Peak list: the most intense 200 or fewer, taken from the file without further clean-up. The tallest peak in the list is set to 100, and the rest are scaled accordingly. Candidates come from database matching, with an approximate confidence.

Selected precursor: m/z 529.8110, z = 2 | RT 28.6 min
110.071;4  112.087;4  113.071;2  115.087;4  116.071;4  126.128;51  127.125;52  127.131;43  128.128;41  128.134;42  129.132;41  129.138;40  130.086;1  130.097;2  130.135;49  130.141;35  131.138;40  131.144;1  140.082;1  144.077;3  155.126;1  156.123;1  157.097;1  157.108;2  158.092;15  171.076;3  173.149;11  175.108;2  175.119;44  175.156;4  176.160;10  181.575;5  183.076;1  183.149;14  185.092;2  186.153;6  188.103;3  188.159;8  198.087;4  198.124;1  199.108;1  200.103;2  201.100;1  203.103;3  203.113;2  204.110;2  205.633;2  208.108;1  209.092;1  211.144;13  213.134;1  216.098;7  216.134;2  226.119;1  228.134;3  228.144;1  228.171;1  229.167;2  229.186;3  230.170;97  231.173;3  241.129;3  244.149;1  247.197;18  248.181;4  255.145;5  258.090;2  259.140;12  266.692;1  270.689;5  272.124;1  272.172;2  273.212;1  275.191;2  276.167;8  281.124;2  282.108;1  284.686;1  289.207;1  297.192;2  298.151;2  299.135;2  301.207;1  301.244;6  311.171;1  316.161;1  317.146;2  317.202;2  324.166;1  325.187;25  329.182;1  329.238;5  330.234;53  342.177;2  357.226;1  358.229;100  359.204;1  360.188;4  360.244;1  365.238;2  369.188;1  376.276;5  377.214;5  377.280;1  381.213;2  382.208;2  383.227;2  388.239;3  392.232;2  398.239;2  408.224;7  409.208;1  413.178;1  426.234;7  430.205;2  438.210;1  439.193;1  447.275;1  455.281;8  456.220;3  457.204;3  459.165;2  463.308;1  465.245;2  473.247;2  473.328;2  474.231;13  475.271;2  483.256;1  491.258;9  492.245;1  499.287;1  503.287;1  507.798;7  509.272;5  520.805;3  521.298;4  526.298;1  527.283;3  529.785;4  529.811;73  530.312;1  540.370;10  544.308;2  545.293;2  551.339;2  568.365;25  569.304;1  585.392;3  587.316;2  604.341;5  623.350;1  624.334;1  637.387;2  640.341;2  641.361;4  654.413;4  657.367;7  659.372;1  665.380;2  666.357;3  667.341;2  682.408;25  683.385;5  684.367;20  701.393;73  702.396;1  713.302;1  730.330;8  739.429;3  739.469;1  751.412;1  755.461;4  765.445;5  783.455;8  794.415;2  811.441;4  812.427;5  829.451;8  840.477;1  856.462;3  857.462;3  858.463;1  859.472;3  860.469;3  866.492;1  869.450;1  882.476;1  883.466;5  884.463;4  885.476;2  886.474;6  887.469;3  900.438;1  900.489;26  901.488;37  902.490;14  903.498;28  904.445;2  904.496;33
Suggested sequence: [+229.1629]-QPLNTTR (99%)
Modified residues: a TMT 6/10/11-plex tag on the N-terminus
Calculated monoisotopic mass: 1057.6083 Da
Share of listed intensity explained: 71%
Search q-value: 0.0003
Protein match: Tyrosine-protein phosphatase non-receptor type 11 (Ptpn11, P35235)
Protein positions: 214-220
Precursor neutral mass: 1057.607 Da
Fragment matches: 175.119 = y1, 276.167 = y2, 377.214 = y3, 491.258 = y4, 604.341 = y5, 701.393 = y6, 358.229 = b1, 455.281 = b2, 568.365 = b3, 682.408 = b4, 783.455 = b5, 157.108 = y1-H2O, 158.092 = y1-NH3, 259.140 = y2-NH3, 359.204 = y3-H2O, 360.188 = y3-NH3, 473.247 = y4-H2O, 474.231 = y4-NH3, 587.316 = y5-NH3, 683.385 = y6-H2O, 684.367 = y6-NH3, 551.339 = b3-NH3, 665.380 = b4-NH3, 765.445 = b5-H2O, 866.492 = b6-H2O, 330.234 = a1, 540.370 = a3, 654.413 = a4, 755.461 = a5, 520.805 = p-H2O²⁺, 521.298 = p-NH3²⁺, 529.811 = p²⁺, 175.108 = TT-CO internal, 183.149 = PL-CO internal, 185.092 = TT-H2O internal, 188.103 = NT-CO internal, 198.087 = NT-H2O internal, 203.103 = TT internal, 211.144 = PL internal, 216.098 = NT internal, 228.134 = LN internal, 299.135 = NTT-H2O internal, 311.171 = LNT-H2O internal, 317.146 = NTT internal, 325.187 = PLN internal, 329.182 = LNT internal, 426.234 = PLNT internal, 527.283 = PLNTT internal, 112.087 = imm(R-NH3), 230.170 = cleaved tag, 126.128 = reporter ion, 127.125 = reporter ion, 127.131 = reporter ion, 128.128 = reporter ion, 128.134 = reporter ion, 129.132 = reporter ion, 129.138 = reporter ion, 130.135 = reporter ion, 130.141 = reporter ion, 131.138 = reporter ion, 131.144 = reporter ion, 231.173 = cleaved tag 13C, 530.312 = p²⁺ 13C, 702.396 = y6 13C

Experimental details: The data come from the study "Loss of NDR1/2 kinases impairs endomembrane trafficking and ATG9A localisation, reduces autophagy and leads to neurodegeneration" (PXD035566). This one is from Mus musculus. The sample: strain: C57BL/6J background; material: hippocampus; time: postnatal day 20; extract: total proteome (phospho-enrichment flow-through), high-pH reversed-phase fraction; tmt mix: 5 control and 5 Ndr1/2 double knockout hippocampi; fraction: high-pH fraction 4. Digestion protease: trypsin. Spectra were acquired by HCD fragmentation; the instrument was Orbitrap Eclipse.